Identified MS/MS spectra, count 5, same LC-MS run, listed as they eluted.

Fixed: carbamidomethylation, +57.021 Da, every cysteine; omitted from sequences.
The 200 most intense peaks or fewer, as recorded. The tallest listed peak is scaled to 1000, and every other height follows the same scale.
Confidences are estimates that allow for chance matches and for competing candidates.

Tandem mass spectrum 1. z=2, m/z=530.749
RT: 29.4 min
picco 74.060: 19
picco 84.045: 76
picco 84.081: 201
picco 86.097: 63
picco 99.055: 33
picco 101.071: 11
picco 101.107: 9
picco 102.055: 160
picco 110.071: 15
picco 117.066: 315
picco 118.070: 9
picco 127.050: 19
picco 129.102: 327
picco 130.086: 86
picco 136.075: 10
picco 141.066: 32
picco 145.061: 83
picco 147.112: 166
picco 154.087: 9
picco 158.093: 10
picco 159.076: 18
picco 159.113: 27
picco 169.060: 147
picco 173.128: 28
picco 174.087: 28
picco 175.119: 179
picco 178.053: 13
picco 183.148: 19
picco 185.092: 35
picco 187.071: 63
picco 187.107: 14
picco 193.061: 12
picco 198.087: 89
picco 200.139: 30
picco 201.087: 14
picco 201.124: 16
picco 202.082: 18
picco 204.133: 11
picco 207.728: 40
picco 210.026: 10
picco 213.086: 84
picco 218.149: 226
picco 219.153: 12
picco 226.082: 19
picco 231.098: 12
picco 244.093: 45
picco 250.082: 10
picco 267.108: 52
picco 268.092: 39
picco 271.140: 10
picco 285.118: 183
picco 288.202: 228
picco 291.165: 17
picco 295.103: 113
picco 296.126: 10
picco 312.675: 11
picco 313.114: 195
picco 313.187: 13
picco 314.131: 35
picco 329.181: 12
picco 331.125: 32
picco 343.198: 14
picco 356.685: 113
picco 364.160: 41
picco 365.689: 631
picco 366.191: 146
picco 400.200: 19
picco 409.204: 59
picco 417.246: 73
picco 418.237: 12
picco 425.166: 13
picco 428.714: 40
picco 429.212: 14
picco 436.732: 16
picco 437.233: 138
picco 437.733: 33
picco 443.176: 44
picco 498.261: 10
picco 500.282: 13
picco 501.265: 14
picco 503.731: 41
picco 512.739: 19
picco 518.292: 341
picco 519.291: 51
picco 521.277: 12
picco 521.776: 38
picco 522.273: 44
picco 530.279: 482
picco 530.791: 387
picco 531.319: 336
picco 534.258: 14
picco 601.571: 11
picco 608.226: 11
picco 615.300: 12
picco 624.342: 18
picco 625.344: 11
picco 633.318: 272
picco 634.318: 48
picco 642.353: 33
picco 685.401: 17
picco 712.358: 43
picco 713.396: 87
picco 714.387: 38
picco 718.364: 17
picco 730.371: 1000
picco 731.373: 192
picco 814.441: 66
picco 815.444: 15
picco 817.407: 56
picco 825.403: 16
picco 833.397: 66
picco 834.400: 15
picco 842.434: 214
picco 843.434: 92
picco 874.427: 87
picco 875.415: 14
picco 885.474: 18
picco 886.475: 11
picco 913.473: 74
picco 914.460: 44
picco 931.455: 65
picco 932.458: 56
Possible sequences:
* EGGSPDTEIR (99%)
Peak assignments: imm. T (74.060), imm. E-H2O (84.045), imm. L/I (86.097), a1 (102.055), internal GS-CO (117.066), internal GS-CO isotope (118.070), internal GS-H2O (127.050), internal GS (145.061), y1-NH3 (158.093), a2 (159.076), b2-H2O (169.060), y1 (175.119), internal SP (185.092), b2 (187.071), internal GGS (202.082), internal PD (213.086), b3-H2O (226.082), internal TE (231.098), b3 (244.093), y2 (288.202), b4-H2O (313.114), internal PDT (314.131), b4 (331.125), y6-H2O^2 (356.685), y6^2 (365.689), y6^2 isotope (366.191), y7-H2O^2 (400.200), y7^2 (409.204), y3 (417.246), y8-H2O^2 (428.714), y8-H2O^2 isotope (429.212), internal PDTE (443.176), y4-H2O (500.282), y4-NH3 (501.265), y4 (518.292), y4 isotope (519.291), y5 (633.318), y5 isotope (634.318), y6-H2O (712.358), y6 (730.371), y6 isotope (731.373), y7 (817.407), y8 (874.427), y9 (931.455), y9 isotope (932.458)
Probable second peptide in the scan: KVDALNESGK [z=2] - y1 (147.112), y2 (204.133), y3 (291.165), b3 (343.198), y8 (833.397), b9 (914.460)

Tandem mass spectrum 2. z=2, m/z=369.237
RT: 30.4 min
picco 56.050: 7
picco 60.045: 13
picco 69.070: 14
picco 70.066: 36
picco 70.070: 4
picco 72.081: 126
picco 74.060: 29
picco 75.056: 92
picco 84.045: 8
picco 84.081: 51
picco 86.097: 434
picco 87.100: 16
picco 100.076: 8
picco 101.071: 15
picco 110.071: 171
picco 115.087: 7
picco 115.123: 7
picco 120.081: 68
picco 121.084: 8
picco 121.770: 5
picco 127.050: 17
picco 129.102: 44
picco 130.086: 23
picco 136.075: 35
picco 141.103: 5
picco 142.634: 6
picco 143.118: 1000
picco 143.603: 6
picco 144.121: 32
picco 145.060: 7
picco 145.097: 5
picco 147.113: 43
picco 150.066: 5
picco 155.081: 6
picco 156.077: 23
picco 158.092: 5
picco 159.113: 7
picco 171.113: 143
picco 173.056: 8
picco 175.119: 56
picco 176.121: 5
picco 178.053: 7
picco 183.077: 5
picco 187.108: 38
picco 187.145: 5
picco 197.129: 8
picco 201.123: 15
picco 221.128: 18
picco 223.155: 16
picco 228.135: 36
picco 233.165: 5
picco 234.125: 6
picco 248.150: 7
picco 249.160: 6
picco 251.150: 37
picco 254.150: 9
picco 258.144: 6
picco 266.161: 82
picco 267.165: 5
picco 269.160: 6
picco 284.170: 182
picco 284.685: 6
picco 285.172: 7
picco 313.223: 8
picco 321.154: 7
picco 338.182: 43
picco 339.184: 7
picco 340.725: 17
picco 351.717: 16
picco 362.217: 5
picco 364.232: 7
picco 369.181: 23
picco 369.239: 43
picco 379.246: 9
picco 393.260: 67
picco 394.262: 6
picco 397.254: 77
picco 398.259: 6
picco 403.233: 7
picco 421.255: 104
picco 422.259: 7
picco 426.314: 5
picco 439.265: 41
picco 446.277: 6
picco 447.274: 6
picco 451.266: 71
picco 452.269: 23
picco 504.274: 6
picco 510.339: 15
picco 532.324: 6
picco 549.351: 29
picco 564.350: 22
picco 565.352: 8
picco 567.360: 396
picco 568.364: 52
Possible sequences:
* GIGLLHK (99%)
Peak assignments: imm. K-NH3 (84.081), imm. L/I (86.097), imm. L/I isotope (87.100), imm. H (110.071), y1-H2O (129.102), y1-NH3 (130.086), a2 (143.118), a2 isotope (144.121), y1 (147.113), b2 (171.113), internal LH-CO (223.155), b3 (228.135), internal LH (251.150), y2-H2O (266.161), y2-H2O isotope (267.165), y2 (284.170), y2 isotope (285.172), y6^2 (340.725), internal LLH (364.232), p^2 (369.239), y3-H2O (379.246), y3 (397.254), y3 isotope (398.259), internal GLLH (421.255), internal GLLH isotope (422.259), y4 (510.339), y5 (567.360), y5 isotope (568.364)

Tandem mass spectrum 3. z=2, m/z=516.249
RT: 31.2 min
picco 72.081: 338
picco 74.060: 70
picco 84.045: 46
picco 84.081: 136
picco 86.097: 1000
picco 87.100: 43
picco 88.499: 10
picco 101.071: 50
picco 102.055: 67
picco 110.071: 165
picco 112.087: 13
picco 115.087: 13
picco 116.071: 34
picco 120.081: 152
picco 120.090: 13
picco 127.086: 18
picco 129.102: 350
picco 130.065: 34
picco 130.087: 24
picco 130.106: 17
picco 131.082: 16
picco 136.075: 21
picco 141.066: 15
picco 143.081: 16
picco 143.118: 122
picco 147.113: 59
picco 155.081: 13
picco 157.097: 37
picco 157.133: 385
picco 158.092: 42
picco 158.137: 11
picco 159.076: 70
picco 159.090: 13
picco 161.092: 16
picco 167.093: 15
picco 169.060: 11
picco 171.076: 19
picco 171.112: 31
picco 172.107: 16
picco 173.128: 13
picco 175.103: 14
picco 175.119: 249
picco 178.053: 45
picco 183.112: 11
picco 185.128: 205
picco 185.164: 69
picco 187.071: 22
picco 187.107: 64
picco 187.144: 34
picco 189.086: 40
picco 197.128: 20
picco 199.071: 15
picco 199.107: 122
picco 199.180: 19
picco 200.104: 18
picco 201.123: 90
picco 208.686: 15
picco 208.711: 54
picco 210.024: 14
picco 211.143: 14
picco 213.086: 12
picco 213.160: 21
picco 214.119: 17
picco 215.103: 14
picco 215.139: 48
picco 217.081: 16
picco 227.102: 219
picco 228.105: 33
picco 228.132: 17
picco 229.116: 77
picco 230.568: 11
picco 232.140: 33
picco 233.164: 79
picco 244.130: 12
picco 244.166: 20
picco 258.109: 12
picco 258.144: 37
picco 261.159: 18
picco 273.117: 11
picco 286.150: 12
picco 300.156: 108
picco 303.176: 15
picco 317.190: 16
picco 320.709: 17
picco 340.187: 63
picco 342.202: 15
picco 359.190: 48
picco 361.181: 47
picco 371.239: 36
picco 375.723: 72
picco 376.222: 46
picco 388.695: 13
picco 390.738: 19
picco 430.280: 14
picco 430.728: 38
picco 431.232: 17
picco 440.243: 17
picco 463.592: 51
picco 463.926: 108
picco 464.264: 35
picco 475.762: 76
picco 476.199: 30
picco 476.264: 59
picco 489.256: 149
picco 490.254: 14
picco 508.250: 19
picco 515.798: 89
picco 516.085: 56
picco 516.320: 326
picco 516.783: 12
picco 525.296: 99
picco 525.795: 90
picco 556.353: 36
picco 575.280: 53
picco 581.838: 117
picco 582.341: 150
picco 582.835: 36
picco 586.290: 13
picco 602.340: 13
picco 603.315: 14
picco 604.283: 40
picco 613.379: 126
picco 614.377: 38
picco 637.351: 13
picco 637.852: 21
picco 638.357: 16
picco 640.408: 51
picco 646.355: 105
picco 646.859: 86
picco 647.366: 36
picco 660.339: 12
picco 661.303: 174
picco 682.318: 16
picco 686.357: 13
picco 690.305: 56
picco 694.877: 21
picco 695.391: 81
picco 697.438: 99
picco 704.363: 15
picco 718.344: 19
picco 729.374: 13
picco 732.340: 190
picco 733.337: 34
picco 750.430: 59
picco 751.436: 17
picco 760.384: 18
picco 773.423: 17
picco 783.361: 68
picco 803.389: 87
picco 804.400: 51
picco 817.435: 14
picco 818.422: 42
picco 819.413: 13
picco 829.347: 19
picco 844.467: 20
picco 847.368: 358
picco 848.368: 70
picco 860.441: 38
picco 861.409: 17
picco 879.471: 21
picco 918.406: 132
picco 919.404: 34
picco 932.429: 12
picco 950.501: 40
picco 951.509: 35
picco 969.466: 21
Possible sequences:
* LADAGDWQR (99%)
Peak assignments: imm. Q-NH3 (84.045), imm. L/I (86.097), imm. L/I isotope (87.100), imm. Q (101.071), imm. R-NH3 (112.087), a2 (157.133), y1-NH3 (158.092), a2 isotope (158.137), imm. W (159.090), y1 (175.119), b2 (185.128), internal ADA (258.109), y2-NH3 (286.150), b3 (300.156), y2 (303.176), y3 (489.256), y3 isotope (490.254), y4 (604.283), y5 (661.303), y6 (732.340), y6 isotope (733.337), y7 (847.368), y7 isotope (848.368), y8 (918.406), y8 isotope (919.404)
Probable second peptide in the scan: VELDVDGER [z=2] - b2 (229.116), b3 (342.202), y3 (361.181), y5 (575.280), y6 (690.305), y7 (803.389), y8 (932.429)

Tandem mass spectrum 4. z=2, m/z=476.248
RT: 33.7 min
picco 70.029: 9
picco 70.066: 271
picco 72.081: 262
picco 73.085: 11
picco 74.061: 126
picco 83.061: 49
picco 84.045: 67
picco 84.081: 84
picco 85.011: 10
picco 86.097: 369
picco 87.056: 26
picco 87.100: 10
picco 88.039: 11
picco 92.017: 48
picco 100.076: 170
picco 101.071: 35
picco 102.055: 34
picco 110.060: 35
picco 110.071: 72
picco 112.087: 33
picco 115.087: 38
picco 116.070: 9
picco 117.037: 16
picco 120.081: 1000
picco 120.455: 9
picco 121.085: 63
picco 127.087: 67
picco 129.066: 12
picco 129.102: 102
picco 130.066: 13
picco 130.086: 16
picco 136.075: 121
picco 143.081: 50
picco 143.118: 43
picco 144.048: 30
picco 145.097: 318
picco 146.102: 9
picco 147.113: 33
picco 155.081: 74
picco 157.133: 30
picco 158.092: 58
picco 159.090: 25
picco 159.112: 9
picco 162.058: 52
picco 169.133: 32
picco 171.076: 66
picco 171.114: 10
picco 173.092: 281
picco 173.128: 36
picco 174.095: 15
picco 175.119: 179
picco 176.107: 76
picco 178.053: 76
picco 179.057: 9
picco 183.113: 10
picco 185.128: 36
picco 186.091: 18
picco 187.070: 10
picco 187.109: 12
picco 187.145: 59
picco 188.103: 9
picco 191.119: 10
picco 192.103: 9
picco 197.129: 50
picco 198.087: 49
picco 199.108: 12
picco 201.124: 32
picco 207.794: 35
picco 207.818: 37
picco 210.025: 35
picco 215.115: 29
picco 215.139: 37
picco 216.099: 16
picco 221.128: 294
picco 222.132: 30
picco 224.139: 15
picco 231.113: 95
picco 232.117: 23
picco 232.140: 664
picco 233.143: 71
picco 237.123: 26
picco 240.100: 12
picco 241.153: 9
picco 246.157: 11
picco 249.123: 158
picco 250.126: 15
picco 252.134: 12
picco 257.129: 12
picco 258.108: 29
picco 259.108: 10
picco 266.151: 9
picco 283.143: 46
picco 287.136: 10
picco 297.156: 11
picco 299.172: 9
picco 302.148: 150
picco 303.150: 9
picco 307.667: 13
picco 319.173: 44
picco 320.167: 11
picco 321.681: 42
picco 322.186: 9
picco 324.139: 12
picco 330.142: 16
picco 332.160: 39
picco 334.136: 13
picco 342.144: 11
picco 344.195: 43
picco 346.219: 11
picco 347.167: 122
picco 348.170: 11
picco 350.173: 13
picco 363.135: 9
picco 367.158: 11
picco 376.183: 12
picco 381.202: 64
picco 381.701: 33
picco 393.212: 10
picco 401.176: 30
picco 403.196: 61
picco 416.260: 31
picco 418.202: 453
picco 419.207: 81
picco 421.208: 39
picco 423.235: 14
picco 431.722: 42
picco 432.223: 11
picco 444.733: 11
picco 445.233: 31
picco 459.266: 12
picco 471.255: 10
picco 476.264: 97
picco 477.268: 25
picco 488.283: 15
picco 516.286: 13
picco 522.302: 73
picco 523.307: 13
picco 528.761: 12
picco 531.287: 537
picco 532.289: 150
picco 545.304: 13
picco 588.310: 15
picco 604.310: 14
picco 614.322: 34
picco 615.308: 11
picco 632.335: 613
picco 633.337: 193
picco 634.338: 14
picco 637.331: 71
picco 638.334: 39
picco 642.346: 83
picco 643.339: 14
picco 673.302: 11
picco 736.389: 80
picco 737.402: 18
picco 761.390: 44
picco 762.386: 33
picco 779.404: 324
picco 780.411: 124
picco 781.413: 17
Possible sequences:
* ATFTLADGR (99%)
Peak assignments: imm. T (74.061), imm. L/I (86.097), imm. L/I isotope (87.100), imm. D (88.039), imm. R-NH3 (112.087), imm. F (120.081), imm. F isotope (121.085), a2 (145.097), a2 isotope (146.102), b2-H2O (155.081), internal LA-CO (157.133), y1-NH3 (158.092), b2 (173.092), b2 isotope (174.095), y1 (175.119), internal LA (185.128), internal AD (187.070), internal TL-CO (187.145), internal TL-H2O (197.129), y2-NH3 (215.115), internal TL (215.139), internal TF-CO (221.128), internal TF-CO isotope (222.132), internal TF-H2O (231.113), internal TF-H2O isotope (232.117), y2 (232.140), y2 isotope (233.143), internal TF (249.123), internal TF isotope (250.126), b3-H2O (302.148), b3-H2O isotope (303.150), y6-H2O^2 (307.667), y3-NH3 (330.142), internal TFT-H2O (332.160), y3 (347.167), y3 isotope (348.170), internal TFT (350.173), y7-H2O^2 (381.202), y7-H2O^2 isotope (381.701), a4 (393.212), y4-NH3 (401.176), b4-H2O (403.196), y4 (418.202), y4 isotope (419.207), b4 (421.208), y8-H2O^2 (431.722), y8-H2O^2 isotope (432.223), b5-H2O (516.286), y5 (531.287), y5 isotope (532.289), y6-H2O (614.322), y6-NH3 (615.308), y6 (632.335), y6 isotope (633.337), y6 2nd isotope (634.338), y7-H2O (761.390), y7 (779.404), y7 isotope (780.411), y7 2nd isotope (781.413)

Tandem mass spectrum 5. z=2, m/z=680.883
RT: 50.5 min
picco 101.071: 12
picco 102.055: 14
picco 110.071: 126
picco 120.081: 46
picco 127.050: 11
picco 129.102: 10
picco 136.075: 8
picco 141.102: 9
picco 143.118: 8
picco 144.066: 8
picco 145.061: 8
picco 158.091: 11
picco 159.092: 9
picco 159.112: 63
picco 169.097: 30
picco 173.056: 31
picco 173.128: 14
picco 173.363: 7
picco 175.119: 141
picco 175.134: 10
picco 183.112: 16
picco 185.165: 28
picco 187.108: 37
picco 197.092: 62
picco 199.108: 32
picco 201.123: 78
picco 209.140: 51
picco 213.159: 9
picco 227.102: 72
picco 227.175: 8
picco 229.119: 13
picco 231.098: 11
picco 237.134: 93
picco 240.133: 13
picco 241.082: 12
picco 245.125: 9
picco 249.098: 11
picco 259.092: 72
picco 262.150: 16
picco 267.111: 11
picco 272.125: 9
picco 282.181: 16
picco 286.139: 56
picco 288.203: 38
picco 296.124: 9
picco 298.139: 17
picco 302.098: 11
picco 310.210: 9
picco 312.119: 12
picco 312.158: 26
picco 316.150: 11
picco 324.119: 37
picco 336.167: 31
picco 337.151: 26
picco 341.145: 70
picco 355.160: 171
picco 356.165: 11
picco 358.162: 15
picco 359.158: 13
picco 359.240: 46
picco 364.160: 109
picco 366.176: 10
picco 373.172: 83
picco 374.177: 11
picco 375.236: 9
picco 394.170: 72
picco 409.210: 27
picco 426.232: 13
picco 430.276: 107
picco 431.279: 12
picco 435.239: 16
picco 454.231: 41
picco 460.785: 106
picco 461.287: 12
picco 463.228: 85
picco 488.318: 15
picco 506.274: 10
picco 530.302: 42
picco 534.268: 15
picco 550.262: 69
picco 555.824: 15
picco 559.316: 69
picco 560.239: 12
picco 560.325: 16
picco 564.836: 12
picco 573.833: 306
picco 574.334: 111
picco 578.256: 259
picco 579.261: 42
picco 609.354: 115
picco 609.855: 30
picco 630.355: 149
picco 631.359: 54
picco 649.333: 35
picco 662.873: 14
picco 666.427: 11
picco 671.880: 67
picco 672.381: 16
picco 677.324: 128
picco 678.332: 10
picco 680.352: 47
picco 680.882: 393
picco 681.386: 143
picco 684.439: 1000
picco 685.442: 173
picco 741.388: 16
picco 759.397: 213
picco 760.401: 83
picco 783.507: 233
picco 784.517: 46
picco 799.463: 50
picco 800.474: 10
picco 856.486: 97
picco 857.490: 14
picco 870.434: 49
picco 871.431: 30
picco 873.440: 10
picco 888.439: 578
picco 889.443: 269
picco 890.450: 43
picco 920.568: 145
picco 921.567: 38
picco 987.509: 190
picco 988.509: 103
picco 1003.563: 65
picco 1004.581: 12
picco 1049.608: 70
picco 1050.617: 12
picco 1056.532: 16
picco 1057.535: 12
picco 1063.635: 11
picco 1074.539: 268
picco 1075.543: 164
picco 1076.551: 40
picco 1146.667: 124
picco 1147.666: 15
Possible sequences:
* [+42.0106]-TAPEHVPVLLSR (99%)
Peak assignments: imm. E (102.055), imm. H (110.071), internal AP-CO (141.102), b1 (144.066), y1-NH3 (158.091), internal AP (169.097), internal LS-CO (173.128), y1 (175.119), internal LS-H2O (183.112), internal VL-CO (185.165), a2 (187.108), b2-H2O (197.092), internal PE-CO (199.108), internal LS (201.123), internal HV-CO (209.140), internal VL (213.159), internal PE (227.102), internal LL (227.175), internal HV (237.134), y2-NH3 (245.125), y2 (262.150), internal APE (298.139), internal PVL (310.210), b3 (312.158), internal PEH (364.160), internal EHV (366.176), y3 (375.236), y8^2 (460.785), y8^2 isotope (461.287), internal PEHV (463.228), y4 (488.318), a5 (550.262), y10^2 (573.833), y10^2 isotope (574.334), b5 (578.256), b5 isotope (579.261), y11^2 (609.354), y11^2 isotope (609.855), a6 (649.333), y6-H2O (666.427), p-H2O^2 (671.880), p-H2O^2 isotope (672.381), b6 (677.324), b6 isotope (678.332), p^2 (680.882), p^2 isotope (681.386), y6 (684.439), y6 isotope (685.442), y7 (783.507), y7 isotope (784.517), b8 (873.440), y8 (920.568), y8 isotope (921.567), y9 (1049.608), y9 isotope (1050.617), y10 (1146.667), y10 isotope (1147.666)
Probable second peptide in the scan: GDISVEEAEAALR [z=2] - b2 (173.056), b3 (286.139), y2 (288.203), y3 (359.240), b4 (373.172), y4 (430.276), y5 (559.316), y6 (630.355), y7 (759.397), y8 (888.439), y9 (987.509), y10 (1074.539)

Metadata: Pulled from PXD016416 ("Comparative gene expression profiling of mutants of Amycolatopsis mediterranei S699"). Sample organism: Amycolatopsis mediterranei S699. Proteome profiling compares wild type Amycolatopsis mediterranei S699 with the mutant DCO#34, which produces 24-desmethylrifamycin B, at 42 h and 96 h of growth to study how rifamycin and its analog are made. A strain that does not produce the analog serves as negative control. Sample details: material: cells. Proteins were proteolysed with trypsin. Instrument used: Q Exactive.